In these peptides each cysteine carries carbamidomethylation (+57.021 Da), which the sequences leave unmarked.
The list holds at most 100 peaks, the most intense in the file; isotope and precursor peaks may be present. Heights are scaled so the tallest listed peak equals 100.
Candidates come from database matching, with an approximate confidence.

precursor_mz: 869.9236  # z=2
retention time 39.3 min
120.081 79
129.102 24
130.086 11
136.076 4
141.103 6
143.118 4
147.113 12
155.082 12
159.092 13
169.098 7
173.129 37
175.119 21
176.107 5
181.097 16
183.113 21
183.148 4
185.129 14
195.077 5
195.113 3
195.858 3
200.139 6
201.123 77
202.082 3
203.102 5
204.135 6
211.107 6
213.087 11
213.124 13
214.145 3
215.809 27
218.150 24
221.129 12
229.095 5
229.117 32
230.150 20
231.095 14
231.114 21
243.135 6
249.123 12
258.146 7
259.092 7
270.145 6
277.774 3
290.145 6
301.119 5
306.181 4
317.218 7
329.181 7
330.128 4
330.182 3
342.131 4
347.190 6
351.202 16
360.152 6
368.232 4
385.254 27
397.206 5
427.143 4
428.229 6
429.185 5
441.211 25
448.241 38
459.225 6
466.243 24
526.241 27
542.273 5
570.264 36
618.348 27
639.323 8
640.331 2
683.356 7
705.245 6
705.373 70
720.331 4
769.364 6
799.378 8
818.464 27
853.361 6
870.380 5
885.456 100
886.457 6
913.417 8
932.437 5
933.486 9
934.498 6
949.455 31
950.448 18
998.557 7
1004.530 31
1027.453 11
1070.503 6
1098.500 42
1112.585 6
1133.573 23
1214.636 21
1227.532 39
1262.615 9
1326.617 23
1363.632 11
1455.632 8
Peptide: EVFTEQ(+0.98)ADLSGITEAK
Estimated probability: 0.99
Mods: deamidation on Q6; Elemental formula: C75H119N17O30; Calculated monoisotopic mass: 1737.8309 Da; Mass error: +1.0 ppm; Share of listed intensity explained: 36%; Neutral mass: 1737.833 Da; Residues the ladder does not order: E1-V2, F3-T4, G11-I12
Ions assigned: 120.08 immonium F | 129.10 y1-H2O | 130.09 y1-NH3 | 147.11 y1 | 200.14 y2-H2O | 201.12 a2 | 211.11 b2-H2O | 218.15 y2 | 229.12 b2 | 258.15 int LSG | 329.18 y3-H2O | 330.13 int EQ(+0.98)A | 330.18 y3-H2O isotope | 347.19 y3 | 448.24 y4 | 459.23 b4-H2O | 618.35 y6 | 705.37 y7 | 818.46 y8 | 933.49 y9 | 1004.53 y10 | 1133.57 y11 | 1262.62 y12

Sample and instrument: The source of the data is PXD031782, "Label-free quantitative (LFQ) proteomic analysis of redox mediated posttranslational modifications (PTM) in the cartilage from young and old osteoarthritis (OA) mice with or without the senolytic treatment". The material is from Mus musculus. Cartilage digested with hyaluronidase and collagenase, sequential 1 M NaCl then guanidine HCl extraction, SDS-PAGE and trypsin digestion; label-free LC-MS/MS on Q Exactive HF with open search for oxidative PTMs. Sample conditions: strain: C57BL/6; material: knee joint cartilage; health: osteoarthritis (anterior cruciate ligament transection). Digested with trypsin. Instrument for these spectra: Q Exactive HF.